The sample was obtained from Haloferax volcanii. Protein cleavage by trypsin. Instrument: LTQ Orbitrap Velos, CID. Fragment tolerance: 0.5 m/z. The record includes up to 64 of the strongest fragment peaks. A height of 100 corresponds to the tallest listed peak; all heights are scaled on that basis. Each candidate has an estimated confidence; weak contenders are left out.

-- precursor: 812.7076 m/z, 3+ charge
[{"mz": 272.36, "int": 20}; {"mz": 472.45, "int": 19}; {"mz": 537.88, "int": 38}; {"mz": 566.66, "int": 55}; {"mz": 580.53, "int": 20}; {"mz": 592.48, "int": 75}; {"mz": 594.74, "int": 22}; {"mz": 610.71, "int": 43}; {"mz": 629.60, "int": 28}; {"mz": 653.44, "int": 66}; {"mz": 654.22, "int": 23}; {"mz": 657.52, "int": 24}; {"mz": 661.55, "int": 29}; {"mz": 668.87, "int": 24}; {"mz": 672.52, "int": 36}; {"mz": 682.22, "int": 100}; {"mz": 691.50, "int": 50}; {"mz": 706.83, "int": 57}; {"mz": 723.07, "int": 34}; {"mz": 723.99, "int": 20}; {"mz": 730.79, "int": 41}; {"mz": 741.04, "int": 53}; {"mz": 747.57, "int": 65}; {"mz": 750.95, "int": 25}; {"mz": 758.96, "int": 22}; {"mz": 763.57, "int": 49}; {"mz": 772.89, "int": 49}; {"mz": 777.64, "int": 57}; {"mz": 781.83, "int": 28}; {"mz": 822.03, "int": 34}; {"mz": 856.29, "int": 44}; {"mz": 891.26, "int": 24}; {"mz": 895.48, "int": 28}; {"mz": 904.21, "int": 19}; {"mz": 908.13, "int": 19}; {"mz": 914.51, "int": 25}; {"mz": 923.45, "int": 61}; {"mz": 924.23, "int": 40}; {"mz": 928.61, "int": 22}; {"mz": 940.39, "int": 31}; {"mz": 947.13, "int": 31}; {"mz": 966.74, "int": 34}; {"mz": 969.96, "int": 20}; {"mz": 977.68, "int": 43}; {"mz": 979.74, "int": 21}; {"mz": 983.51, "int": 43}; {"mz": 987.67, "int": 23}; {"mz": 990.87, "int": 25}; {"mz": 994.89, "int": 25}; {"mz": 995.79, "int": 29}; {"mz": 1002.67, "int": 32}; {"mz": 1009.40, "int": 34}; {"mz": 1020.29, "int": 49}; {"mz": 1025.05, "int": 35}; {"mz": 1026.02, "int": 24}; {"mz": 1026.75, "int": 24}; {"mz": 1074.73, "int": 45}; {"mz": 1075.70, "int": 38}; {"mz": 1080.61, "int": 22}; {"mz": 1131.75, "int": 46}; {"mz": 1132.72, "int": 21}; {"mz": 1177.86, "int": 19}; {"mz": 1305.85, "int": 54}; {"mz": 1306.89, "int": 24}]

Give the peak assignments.
y5 at 592.48 | y6 at 691.50 | y9 at 977.68 | y10 at 1074.73 | y11^2 at 566.66 | y15^2 at 772.89 | b6 at 763.57 | b11 at 1305.85 | b11^2 at 653.44 | b12^2 at 682.22 | b13^2 at 730.79 | b14^2 at 758.96 | b19^2 at 1025.05 | y11 or b21^2 at 1131.75 | y10 isotope at 1075.70 | b11 isotope at 1306.89

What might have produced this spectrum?
VEMHHEEVDQAGPGDNVGFNVR 99%